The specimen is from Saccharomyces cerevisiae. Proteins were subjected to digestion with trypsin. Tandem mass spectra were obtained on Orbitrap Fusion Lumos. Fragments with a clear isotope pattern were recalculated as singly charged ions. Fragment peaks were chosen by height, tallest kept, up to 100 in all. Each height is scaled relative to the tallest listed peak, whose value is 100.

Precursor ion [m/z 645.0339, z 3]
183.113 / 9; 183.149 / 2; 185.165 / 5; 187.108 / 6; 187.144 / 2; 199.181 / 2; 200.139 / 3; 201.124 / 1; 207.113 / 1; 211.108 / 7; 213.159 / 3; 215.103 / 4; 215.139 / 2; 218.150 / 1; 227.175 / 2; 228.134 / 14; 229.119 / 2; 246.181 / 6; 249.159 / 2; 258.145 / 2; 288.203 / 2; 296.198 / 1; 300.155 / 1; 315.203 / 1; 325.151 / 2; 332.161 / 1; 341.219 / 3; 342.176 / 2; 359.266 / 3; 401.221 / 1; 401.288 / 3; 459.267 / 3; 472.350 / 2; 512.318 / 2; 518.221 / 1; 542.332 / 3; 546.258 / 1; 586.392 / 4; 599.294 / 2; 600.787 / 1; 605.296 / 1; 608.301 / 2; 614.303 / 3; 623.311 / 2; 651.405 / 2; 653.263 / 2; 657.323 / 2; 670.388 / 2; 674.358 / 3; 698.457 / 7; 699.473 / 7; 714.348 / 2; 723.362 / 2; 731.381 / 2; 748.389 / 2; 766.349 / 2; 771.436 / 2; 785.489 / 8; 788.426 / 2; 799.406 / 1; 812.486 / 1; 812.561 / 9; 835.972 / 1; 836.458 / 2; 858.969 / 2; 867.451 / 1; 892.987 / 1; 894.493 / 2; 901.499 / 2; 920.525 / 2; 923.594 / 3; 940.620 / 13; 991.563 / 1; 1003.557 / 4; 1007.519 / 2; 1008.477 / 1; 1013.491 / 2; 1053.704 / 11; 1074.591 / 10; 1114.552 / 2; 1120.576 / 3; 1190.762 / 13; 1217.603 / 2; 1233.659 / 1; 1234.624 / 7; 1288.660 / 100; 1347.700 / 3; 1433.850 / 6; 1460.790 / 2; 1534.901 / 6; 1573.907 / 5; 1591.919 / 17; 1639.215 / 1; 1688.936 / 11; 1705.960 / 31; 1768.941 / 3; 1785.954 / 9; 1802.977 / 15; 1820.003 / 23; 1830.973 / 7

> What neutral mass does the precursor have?
Take the m/z, subtract 1.00728, multiply what remains by 3, and you get 1932.080 Da.

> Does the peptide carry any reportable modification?
No, there is none to report.

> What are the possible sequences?
1) LNNGTNEHIQLLNLLVK (99%)

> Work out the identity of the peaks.
185.165 is LV-CO internal, 199.181 is LL-CO internal, 200.139 is a2, 211.108 is b2-NH3, 213.159 is LV internal, 227.175 is LL internal, 228.134 is b2, 246.181 is y2, 325.151 is b3-NH3, 341.219 is LLN internal, 342.176 is b3, 359.266 is y3, 472.350 is y4, 586.392 is y5, 651.405 is y11-H2O++, 674.358 is b12++, 699.473 is y6, 731.381 is b13++, 812.561 is y7, 901.499 is y16-H2O++, 923.594 is y8-NH3, 940.620 is y8, 1053.704 is y9, 1190.762 is y10, 1217.603 is b11-NH3, 1234.624 is b11, 1347.700 is b12, 1433.850 is y12, 1534.901 is y13, 1573.907 is y14-H2O, 1591.919 is y14, 1688.936 is y15-NH3, 1705.960 is y15, 1802.977 is y16-NH3, 1820.003 is y16

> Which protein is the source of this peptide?
Replication factor C subunit 2 (RFC2, P40348), residues 333 to 349.

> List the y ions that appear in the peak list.
y2, y3, y4, y5, y6, y7, y8, y9, y10, y12, y13, y14, y15 and y16.

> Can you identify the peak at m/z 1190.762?
At m/z 1190.762: y10, corresponding to the last 10 residues (HIQLLNLLVK), charge 1+.